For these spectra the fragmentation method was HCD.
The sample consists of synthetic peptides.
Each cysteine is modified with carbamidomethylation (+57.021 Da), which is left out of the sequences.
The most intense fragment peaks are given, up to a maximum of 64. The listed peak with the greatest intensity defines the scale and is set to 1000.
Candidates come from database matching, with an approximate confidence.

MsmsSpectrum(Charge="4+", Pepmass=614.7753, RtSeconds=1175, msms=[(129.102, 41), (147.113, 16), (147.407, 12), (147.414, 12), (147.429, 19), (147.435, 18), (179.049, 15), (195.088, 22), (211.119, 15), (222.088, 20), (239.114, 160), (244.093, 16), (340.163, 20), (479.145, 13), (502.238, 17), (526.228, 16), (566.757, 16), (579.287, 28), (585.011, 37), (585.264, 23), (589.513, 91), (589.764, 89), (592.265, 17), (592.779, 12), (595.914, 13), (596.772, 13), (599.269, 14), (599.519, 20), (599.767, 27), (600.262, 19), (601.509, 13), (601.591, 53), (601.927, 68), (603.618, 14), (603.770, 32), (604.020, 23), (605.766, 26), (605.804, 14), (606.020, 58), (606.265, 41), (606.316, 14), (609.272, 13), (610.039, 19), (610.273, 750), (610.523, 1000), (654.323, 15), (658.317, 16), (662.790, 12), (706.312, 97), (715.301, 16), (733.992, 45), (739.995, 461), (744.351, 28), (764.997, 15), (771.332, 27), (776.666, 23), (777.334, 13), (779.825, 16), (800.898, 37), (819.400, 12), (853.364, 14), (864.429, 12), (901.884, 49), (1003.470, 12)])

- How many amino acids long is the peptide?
  It has 20 residues.

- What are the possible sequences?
  THTGEKPFECHECGKSFNYK - very high

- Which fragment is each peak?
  {"precursor-NH3++++": 610.523, "precursor-H2O++++": 610.273, "y18+++": 739.995, "b2": 239.114, "y17+++": 706.312, "y19++++": 589.513, "y19++++ isotope": 589.764, "y14+++ isotope": 601.927, "y14+++": 601.591, "y14++": 901.884, "y1-H2O": 129.102, "b10-H2O++": 585.264, "b3": 340.163, "b15+++": 600.262, "y8++": 502.238, "y1": 147.113, "b5": 526.228, "y5": 658.317, "y11++": 715.301, "y12++": 779.825, "y9++": 566.757, "b6": 654.323, "a2": 211.119, "y13++": 853.364, "y8": 1003.470, "b11++": 662.790}